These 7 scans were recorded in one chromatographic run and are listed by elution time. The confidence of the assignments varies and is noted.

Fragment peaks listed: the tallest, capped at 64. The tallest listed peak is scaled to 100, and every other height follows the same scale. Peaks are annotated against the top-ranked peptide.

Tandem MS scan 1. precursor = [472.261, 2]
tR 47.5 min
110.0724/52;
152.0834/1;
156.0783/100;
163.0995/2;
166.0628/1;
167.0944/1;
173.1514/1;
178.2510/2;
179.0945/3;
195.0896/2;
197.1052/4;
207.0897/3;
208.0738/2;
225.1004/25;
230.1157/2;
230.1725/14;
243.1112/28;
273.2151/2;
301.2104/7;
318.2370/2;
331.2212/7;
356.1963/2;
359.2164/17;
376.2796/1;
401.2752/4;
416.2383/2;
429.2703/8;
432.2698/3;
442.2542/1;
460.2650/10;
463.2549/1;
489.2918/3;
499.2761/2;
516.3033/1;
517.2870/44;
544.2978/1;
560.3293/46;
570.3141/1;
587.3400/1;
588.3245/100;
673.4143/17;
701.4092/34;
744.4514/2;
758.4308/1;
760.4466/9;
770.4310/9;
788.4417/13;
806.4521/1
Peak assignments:
  156.0783 y1 +H
  243.1112 y2 +S
  356.1963 y3 +L
  359.2164 b1 +[+229.1629]-E
  460.2650 b2 +T
  517.2870 b3 +G
  588.3245 b4 +A
  701.4092 b5 +L
  788.4417 b6 +S
  225.1004 y2-H2O
  442.2542 b2-H2O
  499.2761 b3-H2O
  570.3141 b4-H2O
  770.4310 b6-H2O
  331.2212 a1
  432.2698 a2
  489.2918 a3
  560.3293 a4
  673.4143 a5
  760.4466 a6
  463.2549 p-H2O++
  230.1157 int. TGA
  110.0724 H immonium
  230.1725 cleaved tag
Putative IDs: {"[+229.1629]-ETGALSH": "firm"}
Modifications: a TMT 6/10/11-plex tag on the N-terminus; Intensity explained: 91%; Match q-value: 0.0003; Order not shown by the fragments: none

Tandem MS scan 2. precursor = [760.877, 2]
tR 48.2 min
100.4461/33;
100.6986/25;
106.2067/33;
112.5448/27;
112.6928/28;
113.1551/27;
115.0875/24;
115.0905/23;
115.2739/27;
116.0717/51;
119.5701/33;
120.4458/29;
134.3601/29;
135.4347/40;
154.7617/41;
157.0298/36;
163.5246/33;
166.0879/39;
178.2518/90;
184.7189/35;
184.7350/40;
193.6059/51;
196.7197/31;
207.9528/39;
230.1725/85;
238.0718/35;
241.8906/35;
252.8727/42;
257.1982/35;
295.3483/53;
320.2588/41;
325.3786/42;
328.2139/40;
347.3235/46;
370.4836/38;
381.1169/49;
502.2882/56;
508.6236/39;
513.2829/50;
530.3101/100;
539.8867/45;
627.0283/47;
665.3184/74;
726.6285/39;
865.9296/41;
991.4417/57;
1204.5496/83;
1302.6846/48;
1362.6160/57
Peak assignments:
  530.3101 y4
  1204.5496 y10
  502.2882 b3 +[+229.1629]-SAN
  665.3184 b4 +M[+31.9898]
  991.4417 b7 +PND
  513.2829 y4-NH3
  230.1725 cleaved tag
Putative IDs: {"[+229.1629]-SANM[+31.9898]PNDNIQR": "tentative"}

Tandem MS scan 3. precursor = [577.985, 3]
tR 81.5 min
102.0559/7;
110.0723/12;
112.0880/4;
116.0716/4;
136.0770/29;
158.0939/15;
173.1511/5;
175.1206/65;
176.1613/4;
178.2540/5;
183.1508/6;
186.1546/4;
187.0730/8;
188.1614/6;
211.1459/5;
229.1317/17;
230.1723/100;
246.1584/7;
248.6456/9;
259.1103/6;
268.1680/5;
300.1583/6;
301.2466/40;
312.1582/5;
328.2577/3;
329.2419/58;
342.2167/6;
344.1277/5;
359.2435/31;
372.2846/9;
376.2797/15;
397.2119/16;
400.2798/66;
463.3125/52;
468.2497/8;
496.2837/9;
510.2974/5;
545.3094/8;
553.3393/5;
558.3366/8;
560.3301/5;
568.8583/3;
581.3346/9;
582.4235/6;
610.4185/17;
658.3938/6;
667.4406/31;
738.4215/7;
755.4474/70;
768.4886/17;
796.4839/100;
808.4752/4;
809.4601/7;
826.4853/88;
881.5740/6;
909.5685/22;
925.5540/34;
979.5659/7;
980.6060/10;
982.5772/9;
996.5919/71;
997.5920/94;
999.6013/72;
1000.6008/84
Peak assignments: nothing assigned
Putative IDs: not identified

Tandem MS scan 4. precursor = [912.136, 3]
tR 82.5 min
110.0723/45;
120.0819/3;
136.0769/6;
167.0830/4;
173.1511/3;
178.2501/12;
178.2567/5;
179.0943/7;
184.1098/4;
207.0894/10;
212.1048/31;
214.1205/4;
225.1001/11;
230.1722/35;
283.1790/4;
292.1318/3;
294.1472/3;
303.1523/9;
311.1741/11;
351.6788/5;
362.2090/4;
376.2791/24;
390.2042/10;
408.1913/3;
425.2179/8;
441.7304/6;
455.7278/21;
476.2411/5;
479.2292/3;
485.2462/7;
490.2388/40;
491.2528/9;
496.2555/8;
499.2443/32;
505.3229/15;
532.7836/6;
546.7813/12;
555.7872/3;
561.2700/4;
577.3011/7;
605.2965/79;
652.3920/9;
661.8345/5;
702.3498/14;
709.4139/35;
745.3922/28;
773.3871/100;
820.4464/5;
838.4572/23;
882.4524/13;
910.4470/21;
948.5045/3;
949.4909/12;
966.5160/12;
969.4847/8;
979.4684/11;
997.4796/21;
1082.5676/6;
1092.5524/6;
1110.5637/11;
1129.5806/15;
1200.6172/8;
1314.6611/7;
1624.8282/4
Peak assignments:
  376.2791 y1 +K[+229.1629]
  505.3229 y2 +E
  652.3920 y3 +F
  709.4139 y4 +G
  838.4572 y5 +E
  966.5160 y6 +Q
  1129.5806 y7 +Y
  1200.6172 y8 +A
  1314.6611 y9 +N
  1624.8282 y12 +PNV
  390.2042 b1 +[+229.1629]-C[+57.0215]
  491.2528 b2 +T
  605.2965 b3 +N
  702.3498 b4 +P
  773.3871 b5 +A
  910.4470 b6 +H
  455.7278 b6++
  997.4796 b7 +S
  499.2443 b7++
  1110.5637 b8 +L
  555.7872 b8++
  820.4464 y5-H2O
  948.5045 y6-H2O
  949.4909 y6-NH3
  979.4684 b7-H2O
  490.2388 b7-H2O++
  1092.5524 b8-H2O
  546.7813 b8-H2O++
  362.2090 a1
  577.3011 a3
  745.3922 a5
  882.4524 a6
  969.4847 a7
  1082.5676 a8
  184.1098 int. NP-CO
  207.0894 int. HS-H2O
  212.1048 int. NP
  214.1205 int. NV
  225.1001 int. HS
  292.1318 int. YQ
  311.1741 int. PNV
  425.2179 int. PNVN
  496.2555 int. PNVNA
  110.0723 H immonium
  120.0819 F immonium
  136.0769 Y immonium
  230.1722 cleaved tag
Putative IDs: {"[+229.1629]-C[+57.0215]TNPAHSLPNVNAYQEGFEK[+229.1629]": "firm"}
Modifications: a TMT 6/10/11-plex tag on the N-terminus, carbamidomethylation on C1 and a TMT 6/10/11-plex tag on K20; Intensity explained: 90%; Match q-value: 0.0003; Order not shown by the fragments: P9-V11

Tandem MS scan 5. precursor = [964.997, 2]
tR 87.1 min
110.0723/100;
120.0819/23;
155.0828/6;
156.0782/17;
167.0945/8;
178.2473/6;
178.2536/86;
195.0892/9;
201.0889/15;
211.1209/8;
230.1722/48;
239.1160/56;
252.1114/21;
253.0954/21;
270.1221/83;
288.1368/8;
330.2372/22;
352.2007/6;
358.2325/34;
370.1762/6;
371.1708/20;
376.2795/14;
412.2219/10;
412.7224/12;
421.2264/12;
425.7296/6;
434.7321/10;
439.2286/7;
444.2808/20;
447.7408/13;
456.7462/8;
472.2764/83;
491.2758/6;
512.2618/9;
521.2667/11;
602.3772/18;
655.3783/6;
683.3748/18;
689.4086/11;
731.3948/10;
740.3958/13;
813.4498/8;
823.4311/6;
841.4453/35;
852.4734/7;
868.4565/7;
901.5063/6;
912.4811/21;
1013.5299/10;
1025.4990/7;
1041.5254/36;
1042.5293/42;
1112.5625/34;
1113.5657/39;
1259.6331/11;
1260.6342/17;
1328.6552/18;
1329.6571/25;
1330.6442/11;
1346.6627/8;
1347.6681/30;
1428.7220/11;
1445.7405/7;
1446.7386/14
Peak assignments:
  270.1221 y2 +HN
  371.1708 y3 +T
  358.2325 b1 +[+229.1629]-Q
  472.2764 b2 +N
  683.3748 b4 +PN
  740.3958 b5 +G
  841.4453 b6 +T
  912.4811 b7 +A
  1041.5254 b8 +E
  1112.5625 b9 +A
  1259.6331 b10 +F
  1346.6627 b11 +S
  1445.7405 b12 +V
  252.1114 y2-H2O
  253.0954 y2-NH3
  823.4311 b6-H2O
  1328.6552 b11-H2O
  330.2372 a1
  444.2808 a2
  655.3783 a4
  813.4498 a6
  1013.5299 a8
  201.0889 int. AE
  211.1209 int. TH-CO
  239.1160 int. TH
  352.2007 int. LTH
  370.1762 int. PNGT
  110.0723 H immonium
  120.0819 F immonium
  230.1722 cleaved tag
  1042.5293 b8 iso1
  1113.5657 b9 iso1
  1329.6571 b11-H2O iso1
Putative IDs: {"[+229.1629]-QNPNGTAEAFSVLTHN": "firm"}
Modifications: a TMT 6/10/11-plex tag on the N-terminus; Intensity explained: 69%; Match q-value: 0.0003; Order not shown by the fragments: P3-N4, H15-N16

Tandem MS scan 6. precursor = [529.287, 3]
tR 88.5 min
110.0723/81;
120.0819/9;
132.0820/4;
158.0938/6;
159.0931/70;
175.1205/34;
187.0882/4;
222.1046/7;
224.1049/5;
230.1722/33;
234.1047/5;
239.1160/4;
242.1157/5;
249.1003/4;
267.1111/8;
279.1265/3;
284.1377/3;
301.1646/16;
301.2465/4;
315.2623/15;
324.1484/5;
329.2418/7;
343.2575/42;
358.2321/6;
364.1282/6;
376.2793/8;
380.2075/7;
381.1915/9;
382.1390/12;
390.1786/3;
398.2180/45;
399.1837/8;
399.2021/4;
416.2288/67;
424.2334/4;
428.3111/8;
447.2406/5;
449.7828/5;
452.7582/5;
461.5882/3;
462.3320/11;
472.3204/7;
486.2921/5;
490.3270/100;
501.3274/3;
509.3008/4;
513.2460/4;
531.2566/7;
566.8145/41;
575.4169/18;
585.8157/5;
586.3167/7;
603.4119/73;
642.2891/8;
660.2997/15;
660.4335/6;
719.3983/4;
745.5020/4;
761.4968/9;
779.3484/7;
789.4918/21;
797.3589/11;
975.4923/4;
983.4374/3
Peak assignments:
  175.1205 y1 +R
  416.2288 y3 +P[+15.9949]Q
  531.2566 y4 +D
  660.2997 y5 +E
  797.3589 y6 +H
  399.1837 y6++
  983.4374 y7 +W
  343.2575 b1 +[+229.1629]-I
  490.3270 b2 +F
  603.4119 b3 +I
  789.4918 b4 +W
  585.8157 b7++ +HED
  158.0938 y1-NH3
  398.2180 y3-H2O
  399.2021 y3-NH3
  513.2460 y4-H2O
  642.2891 y5-H2O
  779.3484 y6-H2O
  390.1786 y6-H2O++
  472.3204 b2-H2O
  315.2623 a1
  462.3320 a2
  575.4169 a3
  761.4968 a4
  239.1160 int. HE-CO
  242.1157 int. P[+15.9949]Q
  249.1003 int. HE-H2O
  267.1111 int. HE
  324.1484 int. WH
  364.1282 int. HED-H2O
  382.1390 int. HED
  447.2406 int. FIW
  110.0723 H immonium
  120.0819 F immonium
  159.0931 W immonium
  230.1722 cleaved tag
  586.3167 b7++ iso1
Putative IDs: {"[+229.1629]-IFIWHEDP[+15.9949]QR": "fair"}

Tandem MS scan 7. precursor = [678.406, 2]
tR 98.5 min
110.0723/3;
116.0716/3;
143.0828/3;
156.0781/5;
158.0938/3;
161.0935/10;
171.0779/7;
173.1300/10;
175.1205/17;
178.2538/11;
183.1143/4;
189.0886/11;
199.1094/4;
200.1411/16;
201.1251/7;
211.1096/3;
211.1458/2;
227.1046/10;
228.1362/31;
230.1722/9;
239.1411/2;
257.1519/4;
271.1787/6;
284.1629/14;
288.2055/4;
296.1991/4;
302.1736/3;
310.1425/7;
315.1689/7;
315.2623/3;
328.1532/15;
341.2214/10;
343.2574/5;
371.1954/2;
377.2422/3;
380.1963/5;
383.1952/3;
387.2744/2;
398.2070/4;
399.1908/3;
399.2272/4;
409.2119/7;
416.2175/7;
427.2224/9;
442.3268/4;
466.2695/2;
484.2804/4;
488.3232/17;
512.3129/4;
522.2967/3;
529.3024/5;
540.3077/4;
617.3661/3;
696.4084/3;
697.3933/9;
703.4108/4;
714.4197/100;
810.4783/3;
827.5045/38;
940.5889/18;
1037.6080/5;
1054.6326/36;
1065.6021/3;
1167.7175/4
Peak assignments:
  175.1205 y1 +R
  288.2055 y2 +L
  387.2744 y3 +V
  488.3232 y4 +T
  617.3661 y5 +E
  714.4197 y6 +P
  827.5045 y7 +L
  940.5889 y8 +L
  1054.6326 y9 +N
  1167.7175 y10 +I
  189.0886 b2 +TS
  302.1736 b3 +I
  416.2175 b4 +N
  529.3024 b5 +L
  158.0938 y1-NH3
  271.1787 y2-NH3
  696.4084 y6-H2O
  697.3933 y6-NH3
  810.4783 y7-NH3
  1037.6080 y9-NH3
  171.0779 b2-H2O
  284.1629 b3-H2O
  398.2070 b4-H2O
  399.1908 b4-NH3
  161.0935 a2
  173.1300 int. SI-CO
  183.1143 int. SI-H2O
  199.1094 int. PE-CO
  200.1411 int. IN-CO
  201.1251 int. SI
  211.1458 int. LP
  227.1046 int. PE
  228.1362 int. IN
  310.1425 int. PET-H2O
  315.1689 int. SIN
  328.1532 int. PET
  341.2214 int. INL
  427.2224 int. PETV
  540.3077 int. PETVL
Putative IDs: {"TSINLLPETVLR": "firm"}
Modifications: none; Intensity explained: 82%; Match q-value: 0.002; Order not shown by the fragments: T1-S2

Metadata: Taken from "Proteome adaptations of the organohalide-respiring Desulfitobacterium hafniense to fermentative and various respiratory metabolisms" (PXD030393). The specimen is from Desulfitobacterium hafniense DCB-2. Recorded for this sample: strain: DCB-2; material: cells; extract: OFF-Gel peptide fraction; fraction: 05. Protein digestion was performed with trypsin. MS2 spectra: HCD, acquired on Orbitrap Fusion Lumos.